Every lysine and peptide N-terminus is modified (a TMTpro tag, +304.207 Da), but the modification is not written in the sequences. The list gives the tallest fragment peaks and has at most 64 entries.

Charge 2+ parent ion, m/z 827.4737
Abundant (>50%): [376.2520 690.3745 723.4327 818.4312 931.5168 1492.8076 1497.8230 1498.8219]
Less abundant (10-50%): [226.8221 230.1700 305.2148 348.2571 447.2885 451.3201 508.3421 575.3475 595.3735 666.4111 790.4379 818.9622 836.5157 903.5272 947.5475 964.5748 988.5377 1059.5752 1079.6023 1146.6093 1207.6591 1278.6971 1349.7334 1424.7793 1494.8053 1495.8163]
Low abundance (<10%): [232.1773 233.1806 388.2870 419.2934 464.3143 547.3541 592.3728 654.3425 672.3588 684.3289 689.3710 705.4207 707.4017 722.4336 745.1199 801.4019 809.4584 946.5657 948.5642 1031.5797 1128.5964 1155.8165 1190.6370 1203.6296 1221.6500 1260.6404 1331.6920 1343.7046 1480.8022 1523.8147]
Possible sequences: {"AAQDQIGASGK": "99%"}
Calculated mass: 1652.9343 Da
Error: -0.9 ppm
Intensity explained: 68%
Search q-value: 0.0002
Protein: oxoglutarate dehydrogenase (succinyl-transferring) (sucA, Q6MJP2)
Residues: 300-310
Observed mass: 1652.933 Da
Residues whose order the peaks leave open: none
Peak annotations: 451.3201 (y1) | 508.3421 (y2) | 595.3735 (y3) | 666.4111 (y4) | 723.4327 (y5) | 836.5157 (y6) | 964.5748 (y7) | 1079.6023 (y8) | 1207.6591 (y9) | 1278.6971 (y10) | 376.2520 (b1) | 447.2885 (b2) | 575.3475 (b3) | 690.3745 (b4) | 818.4312 (b5) | 931.5168 (b6) | 988.5377 (b7) | 1059.5752 (b8) | 1146.6093 (b9) | 1203.6296 (b10) | 705.4207 (y5-18) | 946.5657 (y7-18) | 947.5475 (y7-17) | 1190.6370 (y9-17) | 672.3588 (b4-18) | 801.4019 (b5-17) | 1128.5964 (b9-18) | 348.2571 (a1) | 419.2934 (a2) | 547.3541 (a3) | 790.4379 (a5) | 903.5272 (a6) | 1031.5797 (a8) | 818.9622 (precursor-17(2+)) | 305.2148 (whole tag)

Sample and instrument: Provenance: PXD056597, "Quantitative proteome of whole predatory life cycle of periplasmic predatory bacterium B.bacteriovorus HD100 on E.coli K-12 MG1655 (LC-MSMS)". The sample originates from Bdellovibrio bacteriovorus HD100. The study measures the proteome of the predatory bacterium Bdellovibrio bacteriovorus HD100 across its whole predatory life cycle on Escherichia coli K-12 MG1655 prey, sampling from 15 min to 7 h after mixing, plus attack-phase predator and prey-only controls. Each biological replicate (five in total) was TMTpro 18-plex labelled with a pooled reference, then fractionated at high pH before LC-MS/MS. Digested with trypsin. Instrument: Orbitrap Fusion Lumos.